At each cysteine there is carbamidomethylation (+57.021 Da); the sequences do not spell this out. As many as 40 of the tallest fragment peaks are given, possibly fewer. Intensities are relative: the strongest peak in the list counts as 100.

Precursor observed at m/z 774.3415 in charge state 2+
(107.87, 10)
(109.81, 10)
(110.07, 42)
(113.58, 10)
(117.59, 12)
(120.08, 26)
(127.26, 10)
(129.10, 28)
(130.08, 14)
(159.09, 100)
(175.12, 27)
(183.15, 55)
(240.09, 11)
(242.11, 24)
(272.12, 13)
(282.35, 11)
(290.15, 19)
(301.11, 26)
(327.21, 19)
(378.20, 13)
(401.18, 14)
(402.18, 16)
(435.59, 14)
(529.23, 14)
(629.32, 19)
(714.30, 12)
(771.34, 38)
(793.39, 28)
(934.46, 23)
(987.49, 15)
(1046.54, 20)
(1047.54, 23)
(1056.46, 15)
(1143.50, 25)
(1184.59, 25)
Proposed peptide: FAWSGDLGGQGHCR (90%)
PTMs: only the fixed ones; Molecular formula: C66H94N22O20S; Monoisotopic mass: 1546.6735 Da; Share of listed intensity explained: 38%; Protein match: Phosphodiesterase/alkaline phosphatase D (NITMOv2_0926, A0A0K2G8U6); Position in protein: 162-175; Species: Nitrospira moscoviensis; Measured neutral mass: 1546.668 Da
Matched peaks:
(107.87, 10) ?
(109.81, 10) ?
(110.07, 42) immonium H
(113.58, 10) ?
(117.59, 12) ?
(120.08, 26) immonium F
(127.26, 10) ?
(129.10, 28) ?
(130.08, 14) ?
(159.09, 100) immonium W
(175.12, 27) y_1
(183.15, 55) ?
(240.09, 11) ?
(242.11, 24) ?
(272.12, 13) ?
(282.35, 11) ?
(290.15, 19) ?
(301.11, 26) ?
(327.21, 19) ?
(378.20, 13) ?
(401.18, 14) ?
(402.18, 16) ?
(435.59, 14) ?
(529.23, 14) y_4
(629.32, 19) ?
(714.30, 12) y_6
(771.34, 38) y_7
(793.39, 28) ?
(934.46, 23) ?
(987.49, 15) ?
(1046.54, 20) ?
(1047.54, 23) ?
(1056.46, 15) y_10
(1143.50, 25) y_11
(1184.59, 25) ?

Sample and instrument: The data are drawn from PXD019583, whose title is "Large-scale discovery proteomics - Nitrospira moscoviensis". This one is from Nitrospira moscoviensis. Sample details: run type: fraction series; strain: M-1; genome: NZ_CP011801.1; material: cells; medium: NOB mineral salts medium with nitrite; setting: membrane bioreactor, steady state; extract: soluble protein fraction, high pH reversed-phase fractionated; fraction: high pH fraction 6. Protease used: trypsin. Instrument | Q Exactive.